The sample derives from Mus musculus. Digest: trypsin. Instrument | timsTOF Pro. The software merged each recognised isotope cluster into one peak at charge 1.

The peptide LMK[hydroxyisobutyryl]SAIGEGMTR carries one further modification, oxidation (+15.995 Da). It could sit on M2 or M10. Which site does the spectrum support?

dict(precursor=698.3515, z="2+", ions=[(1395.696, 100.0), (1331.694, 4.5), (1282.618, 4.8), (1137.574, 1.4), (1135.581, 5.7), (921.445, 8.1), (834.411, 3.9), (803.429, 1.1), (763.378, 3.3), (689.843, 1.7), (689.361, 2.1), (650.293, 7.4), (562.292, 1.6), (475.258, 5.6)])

What is seen for y6 at 650.293, y9 at 921.445 and y10 at 1135.581 fits M2 and does not fit M10. The modified residue is M2: LM[Oxidation]K[hydroxyisobutyryl]SAIGEGMTR.

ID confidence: strong, 90%
Fragment matches: prec at 1395.696; y9 at 921.445; y6 at 650.293; y10 at 1135.581; b3 at 475.258; y11 at 1282.618; y8 at 834.411; y7 at 763.378; prec-NH3++ at 689.843; b4 at 562.292; b7 at 803.429